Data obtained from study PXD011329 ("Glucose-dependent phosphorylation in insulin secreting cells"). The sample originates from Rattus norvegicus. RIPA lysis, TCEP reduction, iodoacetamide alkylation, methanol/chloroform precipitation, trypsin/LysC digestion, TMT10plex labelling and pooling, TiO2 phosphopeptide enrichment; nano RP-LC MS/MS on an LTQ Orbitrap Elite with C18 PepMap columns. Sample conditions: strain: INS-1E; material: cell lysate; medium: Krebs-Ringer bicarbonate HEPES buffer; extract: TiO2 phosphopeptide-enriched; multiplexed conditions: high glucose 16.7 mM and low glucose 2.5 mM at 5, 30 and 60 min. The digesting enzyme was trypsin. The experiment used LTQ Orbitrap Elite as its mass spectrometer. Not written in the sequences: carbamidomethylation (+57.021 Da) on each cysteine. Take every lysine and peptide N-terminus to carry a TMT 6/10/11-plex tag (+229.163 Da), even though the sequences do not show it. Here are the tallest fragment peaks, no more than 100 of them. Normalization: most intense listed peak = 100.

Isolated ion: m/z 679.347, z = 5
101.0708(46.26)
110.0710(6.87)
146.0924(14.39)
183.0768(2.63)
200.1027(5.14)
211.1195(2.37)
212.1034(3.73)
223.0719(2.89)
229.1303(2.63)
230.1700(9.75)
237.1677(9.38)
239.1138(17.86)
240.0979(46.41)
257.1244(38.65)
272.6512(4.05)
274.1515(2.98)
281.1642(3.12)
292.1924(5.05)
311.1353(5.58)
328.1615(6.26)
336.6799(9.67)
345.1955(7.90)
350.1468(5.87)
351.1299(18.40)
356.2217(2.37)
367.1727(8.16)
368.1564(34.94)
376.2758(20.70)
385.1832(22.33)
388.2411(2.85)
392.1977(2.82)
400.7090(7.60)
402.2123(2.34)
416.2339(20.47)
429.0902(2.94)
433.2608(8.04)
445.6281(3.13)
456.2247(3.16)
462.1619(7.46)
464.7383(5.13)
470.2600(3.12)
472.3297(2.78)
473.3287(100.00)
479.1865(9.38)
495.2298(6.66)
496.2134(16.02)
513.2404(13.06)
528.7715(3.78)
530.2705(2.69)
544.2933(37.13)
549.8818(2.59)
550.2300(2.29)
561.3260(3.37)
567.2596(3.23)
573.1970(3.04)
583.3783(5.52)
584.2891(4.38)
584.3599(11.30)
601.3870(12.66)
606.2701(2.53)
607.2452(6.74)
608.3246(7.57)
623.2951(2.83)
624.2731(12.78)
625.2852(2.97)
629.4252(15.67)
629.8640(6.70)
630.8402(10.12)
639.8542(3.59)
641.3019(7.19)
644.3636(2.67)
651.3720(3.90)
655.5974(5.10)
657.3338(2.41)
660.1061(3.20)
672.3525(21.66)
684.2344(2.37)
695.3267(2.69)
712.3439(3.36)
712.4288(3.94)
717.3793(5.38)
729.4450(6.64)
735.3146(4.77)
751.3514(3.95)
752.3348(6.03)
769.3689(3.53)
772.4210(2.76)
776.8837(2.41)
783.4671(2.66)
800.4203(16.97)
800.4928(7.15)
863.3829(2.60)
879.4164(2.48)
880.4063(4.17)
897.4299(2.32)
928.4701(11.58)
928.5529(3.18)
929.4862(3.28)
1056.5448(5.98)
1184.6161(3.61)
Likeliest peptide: DAQQQQQQQQQQQQQQQQQAQQPK (99%)
PTMs: only the fixed ones | Calculated mass: 3391.6983 Da | Intensity explained: 40% | Bonds covered: 9 of 23 | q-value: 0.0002 | Precursor neutral mass: 3391.699 Da | Stretches of unproven order: Q7-A20
Peak identities: 473.33: y2; 101.07: Q immonium; 544.29: b3; 385.18: internal QQQ; 672.35: b4; 376.28: y1; 416.23: b2; 513.24: internal QQQQ; 601.39: y3; 928.47: b6; 584.36: y3-17; 230.17: tag ion; 237.17: y2^2; 345.20: b1; 729.45: y4; 328.16: internal AQQ; 583.38: y3-18; 388.24: a2